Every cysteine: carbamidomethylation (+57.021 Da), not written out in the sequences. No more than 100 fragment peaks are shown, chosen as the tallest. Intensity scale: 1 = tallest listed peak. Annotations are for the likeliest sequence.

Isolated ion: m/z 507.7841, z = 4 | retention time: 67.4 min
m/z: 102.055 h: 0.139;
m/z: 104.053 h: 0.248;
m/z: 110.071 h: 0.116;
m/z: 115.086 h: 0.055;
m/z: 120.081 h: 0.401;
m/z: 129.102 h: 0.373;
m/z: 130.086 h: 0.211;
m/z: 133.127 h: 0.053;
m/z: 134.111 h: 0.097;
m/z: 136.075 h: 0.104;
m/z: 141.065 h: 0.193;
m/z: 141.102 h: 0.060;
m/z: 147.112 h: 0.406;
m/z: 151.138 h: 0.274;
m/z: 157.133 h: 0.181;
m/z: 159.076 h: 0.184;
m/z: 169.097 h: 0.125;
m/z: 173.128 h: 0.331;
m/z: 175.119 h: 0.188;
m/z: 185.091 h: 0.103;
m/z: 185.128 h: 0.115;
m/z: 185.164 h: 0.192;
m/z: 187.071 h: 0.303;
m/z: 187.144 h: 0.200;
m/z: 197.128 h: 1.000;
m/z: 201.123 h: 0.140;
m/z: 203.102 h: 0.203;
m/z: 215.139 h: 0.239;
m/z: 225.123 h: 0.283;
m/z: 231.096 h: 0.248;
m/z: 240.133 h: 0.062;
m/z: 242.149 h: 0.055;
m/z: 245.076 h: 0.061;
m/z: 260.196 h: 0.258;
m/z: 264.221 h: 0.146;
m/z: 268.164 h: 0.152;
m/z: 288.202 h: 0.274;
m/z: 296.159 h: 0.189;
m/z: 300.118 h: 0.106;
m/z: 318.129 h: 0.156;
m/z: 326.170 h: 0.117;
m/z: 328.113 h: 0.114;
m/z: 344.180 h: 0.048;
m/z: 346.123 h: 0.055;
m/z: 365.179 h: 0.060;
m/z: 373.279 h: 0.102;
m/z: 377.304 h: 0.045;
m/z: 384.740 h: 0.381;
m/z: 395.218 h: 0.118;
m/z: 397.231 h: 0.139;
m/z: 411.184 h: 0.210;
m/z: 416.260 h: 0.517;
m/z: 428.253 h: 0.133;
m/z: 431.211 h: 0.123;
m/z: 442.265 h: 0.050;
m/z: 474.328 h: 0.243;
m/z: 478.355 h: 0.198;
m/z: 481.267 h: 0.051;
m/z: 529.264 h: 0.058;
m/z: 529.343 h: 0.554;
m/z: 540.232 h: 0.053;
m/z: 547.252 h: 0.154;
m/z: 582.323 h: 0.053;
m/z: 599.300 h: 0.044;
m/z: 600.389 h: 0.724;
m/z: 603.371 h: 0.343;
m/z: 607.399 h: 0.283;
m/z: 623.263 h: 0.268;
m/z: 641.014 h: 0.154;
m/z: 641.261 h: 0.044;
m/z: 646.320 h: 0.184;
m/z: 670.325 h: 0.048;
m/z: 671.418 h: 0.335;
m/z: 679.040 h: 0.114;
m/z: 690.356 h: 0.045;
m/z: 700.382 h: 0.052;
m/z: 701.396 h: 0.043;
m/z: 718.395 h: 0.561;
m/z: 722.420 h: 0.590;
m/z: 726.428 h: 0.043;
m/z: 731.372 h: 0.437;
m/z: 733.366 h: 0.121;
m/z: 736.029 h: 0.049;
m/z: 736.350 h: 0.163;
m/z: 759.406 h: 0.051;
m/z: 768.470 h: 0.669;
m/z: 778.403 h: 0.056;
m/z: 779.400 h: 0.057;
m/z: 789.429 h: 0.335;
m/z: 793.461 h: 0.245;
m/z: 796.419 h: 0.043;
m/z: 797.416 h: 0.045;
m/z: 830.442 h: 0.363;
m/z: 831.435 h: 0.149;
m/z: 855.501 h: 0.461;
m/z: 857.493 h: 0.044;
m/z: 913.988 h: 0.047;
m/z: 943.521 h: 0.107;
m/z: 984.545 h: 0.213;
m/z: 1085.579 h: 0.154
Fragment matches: 175.12 -> y1 +R, 288.20 -> y2 +L, 416.26 -> y3 +Q, 529.34 -> y4 +L, 671.42 -> y6 +AA, 768.47 -> y7 +P, 384.74 -> y7++, 855.50 -> y8 +S, 428.25 -> y8++, 984.55 -> y9 +E, 185.13 -> b2 +AL, 442.27 -> b4 +KE, 731.37 -> b7 +ASM, 830.44 -> b8 +V, 943.52 -> b9 +I, 913.99 -> y17-NH3++, 582.32 -> b6-H2O, 157.13 -> a2, 240.13 -> internal-PAA, 300.12 -> internal-TES-H2O, 318.13 -> internal-TES, 326.17 -> internal-ITE-H2O, 344.18 -> internal-ITE, 431.21 -> internal-ITES, 102.06 -> immonium E, 104.05 -> immonium M
Best candidate: ALKEASMVITESPAALQLR
Chance of being right: 0.99
Mods: none
Molecular formula: C88H154N24O28S
Calculated monoisotopic mass: 2027.1085 Da
Precursor error: -0.6 ppm
Explained intensity: 31%
Protein: Stomatin (STOM, P27105)
Protein positions: 233-251

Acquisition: Taxon: Homo sapiens. Sample details: extract: whole proteome; method: triplex SILAC (light/medium/heavy), basic reversed-phase fractionation, Q Exactive; silac mix: light lenalidomide 1 uM, medium lenalidomide 10 uM, heavy DMSO; fraction: 15. Enzymatic digestion was performed using trypsin. Fragmentation was done with HCD.